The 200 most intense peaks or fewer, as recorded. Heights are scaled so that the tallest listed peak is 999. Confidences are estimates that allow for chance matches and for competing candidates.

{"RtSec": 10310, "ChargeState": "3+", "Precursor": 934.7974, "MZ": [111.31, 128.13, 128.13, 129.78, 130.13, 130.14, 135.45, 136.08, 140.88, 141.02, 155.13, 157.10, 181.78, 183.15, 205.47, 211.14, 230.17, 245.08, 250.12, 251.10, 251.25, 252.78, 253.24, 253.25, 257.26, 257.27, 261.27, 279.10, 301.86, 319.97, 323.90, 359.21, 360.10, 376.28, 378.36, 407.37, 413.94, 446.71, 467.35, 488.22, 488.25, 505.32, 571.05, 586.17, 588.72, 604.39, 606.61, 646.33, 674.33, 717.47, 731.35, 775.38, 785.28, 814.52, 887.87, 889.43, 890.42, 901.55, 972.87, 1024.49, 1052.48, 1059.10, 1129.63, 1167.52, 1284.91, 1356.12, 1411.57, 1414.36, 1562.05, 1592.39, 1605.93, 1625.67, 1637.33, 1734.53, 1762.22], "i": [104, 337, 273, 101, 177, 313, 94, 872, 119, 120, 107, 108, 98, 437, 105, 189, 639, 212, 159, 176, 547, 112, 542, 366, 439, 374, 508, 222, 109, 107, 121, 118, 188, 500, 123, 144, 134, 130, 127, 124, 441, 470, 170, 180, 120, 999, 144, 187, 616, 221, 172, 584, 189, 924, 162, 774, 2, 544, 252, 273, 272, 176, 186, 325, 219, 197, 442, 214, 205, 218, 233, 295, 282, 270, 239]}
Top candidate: (tmt)-EEWTNYDEDVDYLSPIVEK(tmt) (prob. 99%)
Formula: C121[13C]8H190N24[15N]2O43 | Monoisotopic mass: 2801.3689 Da | Intensity explained: 57% | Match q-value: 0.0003 | Protein's organism: Mytilus galloprovincialis | Precursor neutral mass: 2801.370 Da | Stretches of unproven order: E8-D9, V10-D11, Y12-L13
Annotation: y1+ +K(tmt) at 376.28, y2+ +E at 505.32, y3+ +V at 604.39, y4+ +I at 717.47, y5+ +P at 814.52, y6+ +S at 901.55, b1+ +(tmt)-E at 359.21, b2+ +E at 488.25, b3+ +W at 674.33, b4+ +T at 775.38, b5+ +N at 889.43, b6+ +Y at 1052.48, b7+ +D at 1167.52, b9+ +ED at 1411.57, b11+ +VD at 1625.67, a3+ at 646.33, a6+ at 1024.49, internal-PI-CO at 183.15, internal-PI at 211.14, internal-DE at 245.08, internal-YD-CO at 251.10, internal-YD at 279.10, internal-DED at 360.10, imm(Y) at 136.08, intact tag at 230.17, reporter at 128.13, reporter at 128.13, reporter at 130.13, reporter at 130.14, b5+ isotope at 890.42

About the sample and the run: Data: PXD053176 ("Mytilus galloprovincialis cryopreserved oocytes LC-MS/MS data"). This one is from Mytilus galloprovincialis. Recorded for this sample: material: oocytes; multiplexed conditions: seawater control, DMSO 1.5 M, ethylene glycol 1.5 M, each cryoprotectant with flash freezing or monitored slow freezing; fraction: 4. Proteolysis was carried out with trypsin. Spectra were acquired on LTQ Orbitrap Elite.